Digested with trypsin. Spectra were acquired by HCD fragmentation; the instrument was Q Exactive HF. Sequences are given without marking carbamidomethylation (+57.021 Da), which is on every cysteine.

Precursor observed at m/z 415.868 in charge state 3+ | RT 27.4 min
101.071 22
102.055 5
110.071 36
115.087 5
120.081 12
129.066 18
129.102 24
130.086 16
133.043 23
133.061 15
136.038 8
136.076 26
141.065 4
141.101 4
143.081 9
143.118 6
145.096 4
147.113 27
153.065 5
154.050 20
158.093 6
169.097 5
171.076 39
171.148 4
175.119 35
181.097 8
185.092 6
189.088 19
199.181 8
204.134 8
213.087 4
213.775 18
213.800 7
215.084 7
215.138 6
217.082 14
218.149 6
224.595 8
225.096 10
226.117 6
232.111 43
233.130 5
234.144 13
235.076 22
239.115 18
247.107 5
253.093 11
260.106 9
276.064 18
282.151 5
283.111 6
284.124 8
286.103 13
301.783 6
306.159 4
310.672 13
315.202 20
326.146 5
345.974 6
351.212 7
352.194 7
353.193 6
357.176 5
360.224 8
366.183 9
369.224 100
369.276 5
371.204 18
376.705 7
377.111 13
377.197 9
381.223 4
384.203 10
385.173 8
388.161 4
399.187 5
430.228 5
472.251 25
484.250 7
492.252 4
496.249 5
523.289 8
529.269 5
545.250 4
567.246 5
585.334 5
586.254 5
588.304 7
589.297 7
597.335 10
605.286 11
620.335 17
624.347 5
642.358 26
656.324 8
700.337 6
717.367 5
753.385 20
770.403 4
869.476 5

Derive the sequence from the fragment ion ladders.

Neutral mass 1244.582 Da (precursor m/z 415.868, 3+).

y series, read from the C-terminus, starting from water plus a proton (19.018):
y1 147.113: +128.095 = K
y2 234.144: +87.031 = S
y3 371.204: +137.060 = H
y4 472.251: +101.047 = T
y5 585.334: +113.083 = L/I
y6 642.358: +57.024 = G
y8 869.476: +227.118 = a gap, perhaps L/I + N, or Q + V
Remainder from the last y ion to MH+: 376.11 = an open gap

b series from the N-terminal end, starting value H+ (1.007):
b2 217.082: +216.075 = a gap, perhaps D + T, or E + S
b3 377.111: +160.029 = C(+57.02)

Together the steps give {216.075}C{227.118}GLTHSK, with each open stretch written as its mass. Leu and Ile weigh the same, so both are written L.

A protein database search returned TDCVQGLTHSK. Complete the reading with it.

TD weighs 216.075, for the gap of 216.075.
VQ weighs 227.127, for the gap of 227.118.
Calculated mass 1244.582 Da; observed 1244.582 Da.

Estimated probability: 99%
Fragment assignments: [(147.113, "y1"), (234.144, "y2"), (371.204, "y3"), (472.251, "y4"), (585.334, "y5"), (642.358, "y6"), (869.476, "y8"), (217.082, "b2"), (377.111, "b3"), (129.102, "y1-H2O"), (130.086, "y1-NH3"), (353.193, "y3-H2O"), (624.347, "y6-H2O"), (753.385, "y7-NH3"), (376.705, "y7-H2O++"), (377.197, "y7-NH3++"), (189.088, "a2"), (326.146, "THS internal"), (388.161, "CVQ internal"), (101.071, "imm Q"), (110.071, "imm H"), (133.043, "imm C(cam)")]